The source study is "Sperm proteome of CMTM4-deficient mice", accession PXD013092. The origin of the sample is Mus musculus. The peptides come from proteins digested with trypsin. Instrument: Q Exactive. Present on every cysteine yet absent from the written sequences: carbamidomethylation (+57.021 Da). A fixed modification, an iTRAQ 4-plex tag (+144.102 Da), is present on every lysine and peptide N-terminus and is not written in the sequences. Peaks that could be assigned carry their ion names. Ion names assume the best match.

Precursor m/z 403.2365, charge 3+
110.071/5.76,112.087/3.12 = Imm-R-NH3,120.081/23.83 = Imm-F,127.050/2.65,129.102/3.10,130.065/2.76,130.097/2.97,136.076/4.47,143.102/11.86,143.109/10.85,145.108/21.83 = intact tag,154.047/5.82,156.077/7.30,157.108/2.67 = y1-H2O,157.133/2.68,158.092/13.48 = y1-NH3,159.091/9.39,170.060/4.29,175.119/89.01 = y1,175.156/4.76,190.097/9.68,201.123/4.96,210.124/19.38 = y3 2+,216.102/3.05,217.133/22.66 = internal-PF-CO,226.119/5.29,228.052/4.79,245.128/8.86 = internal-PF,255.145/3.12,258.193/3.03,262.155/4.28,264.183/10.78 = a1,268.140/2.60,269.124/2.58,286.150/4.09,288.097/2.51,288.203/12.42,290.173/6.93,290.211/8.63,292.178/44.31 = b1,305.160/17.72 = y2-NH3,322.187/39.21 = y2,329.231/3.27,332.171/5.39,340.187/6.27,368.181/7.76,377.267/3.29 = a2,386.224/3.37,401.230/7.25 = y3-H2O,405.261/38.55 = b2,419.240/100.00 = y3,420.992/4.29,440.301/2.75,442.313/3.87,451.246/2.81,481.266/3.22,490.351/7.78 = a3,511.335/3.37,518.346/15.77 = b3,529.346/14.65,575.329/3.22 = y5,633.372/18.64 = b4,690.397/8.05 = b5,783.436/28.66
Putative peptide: FLLDGVPFR (0.99)
PTMs: only the fixed ones | Backbone bonds with an ion: 8 of 8 | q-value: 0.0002 | Source protein: Beta-galactosidase-1-like protein (Glb1l, Q8VC60) | Position in protein: 35-43 | Measured neutral mass: 1206.688 Da